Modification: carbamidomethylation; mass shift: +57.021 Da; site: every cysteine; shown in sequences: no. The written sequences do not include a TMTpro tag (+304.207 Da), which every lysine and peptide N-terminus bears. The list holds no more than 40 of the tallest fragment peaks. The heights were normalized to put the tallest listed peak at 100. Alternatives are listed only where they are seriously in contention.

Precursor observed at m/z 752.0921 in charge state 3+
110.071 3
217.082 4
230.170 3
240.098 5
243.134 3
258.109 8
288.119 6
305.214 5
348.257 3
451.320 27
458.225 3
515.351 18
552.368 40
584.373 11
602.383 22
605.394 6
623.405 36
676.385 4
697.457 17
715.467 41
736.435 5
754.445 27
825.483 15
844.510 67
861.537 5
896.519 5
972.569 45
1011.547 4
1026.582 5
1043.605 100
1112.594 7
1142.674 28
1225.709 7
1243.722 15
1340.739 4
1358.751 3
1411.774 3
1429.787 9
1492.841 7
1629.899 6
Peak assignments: b7 1043.605, b5 844.510, b6 972.569, b4 715.467, y2 552.368, y3 623.405, b8 1142.674, y1 451.320, y4 754.445, b3 602.383, b2 515.351, b4-18 697.457, y5 825.483, b9 1243.722, b3-18 584.373, b11 1429.787, internal EQ 258.109, b9-18 1225.709, y8 1112.594, y3-18 605.394, internal TDA 288.119, internal EQ-18 240.098, y4-18 736.435, y6 896.519, b7-17 1026.582, tag ion 305.214, b10-18 1340.739, y7 1011.547, internal TD 217.082, internal SLEQ 458.225, b10 1358.751, internal LE 243.134, b11-18 1411.774
Proposed sequence: PISLEQAVTDAAMATK
Probability: 0.99
Bonds covered: 14 of 15
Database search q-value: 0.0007
From protein: Microtubule-associated protein 2 (Map2, P15146)
Protein's organism: Rattus norvegicus
Specificity: one end was not made by the enzyme
Residues whose order the peaks leave open: P1-I2

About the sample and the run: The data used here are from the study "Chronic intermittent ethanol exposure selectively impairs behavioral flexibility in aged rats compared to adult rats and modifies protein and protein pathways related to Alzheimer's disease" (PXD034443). Derived from Rattus norvegicus. Sample details: material: hippocampus; time: aged (70 weeks old at start); tmt mix: ethanol gavage and water gavage rats; fraction: 7. For digestion, trypsin was used. Acquired on Q Exactive HF.